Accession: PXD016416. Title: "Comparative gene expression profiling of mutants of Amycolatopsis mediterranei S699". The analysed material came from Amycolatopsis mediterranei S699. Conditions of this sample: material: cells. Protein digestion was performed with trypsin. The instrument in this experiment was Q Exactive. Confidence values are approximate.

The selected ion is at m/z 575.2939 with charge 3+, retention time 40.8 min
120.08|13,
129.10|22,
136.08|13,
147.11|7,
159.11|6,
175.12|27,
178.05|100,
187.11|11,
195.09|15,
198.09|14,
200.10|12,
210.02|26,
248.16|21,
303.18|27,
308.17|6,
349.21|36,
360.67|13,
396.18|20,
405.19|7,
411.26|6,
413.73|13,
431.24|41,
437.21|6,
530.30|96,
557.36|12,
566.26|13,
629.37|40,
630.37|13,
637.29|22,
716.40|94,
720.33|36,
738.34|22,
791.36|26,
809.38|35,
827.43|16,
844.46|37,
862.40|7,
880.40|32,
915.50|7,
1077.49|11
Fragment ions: 159.11 int. SV-CO, 175.12 y1, 187.11 int. SV, 195.09 b2, 200.10 int. AQ, 303.18 y3, 308.17 b3, 360.67 b7-H2O++, 396.18 b8-H2O++, 405.19 b8++, 413.73 y8-H2O++, 431.24 y4, 437.21 b4, 530.30 y5, 566.26 b5, 629.37 y6, 637.29 b6, 716.40 y7, 720.33 b7-H2O, 738.34 b7, 791.36 b8-H2O, 809.38 b8, 827.43 y8-NH3, 844.46 y8, 862.40 b9-H2O, 880.40 b9, 915.50 y9, 1077.49 b11-H2O
Best candidate: GHLEEATAAQSVVQGAR (firm)
Error: -2.9 ppm
Intensity explained: 71%
Bond coverage: 14 of 16
From protein: ROK family transcriptional regulator (RAM_15180, A0A9R0NVP1)
Position in protein: 267-283
Measured neutral mass: 1722.860 Da
Order not shown by the fragments: G1-H2, G15-A16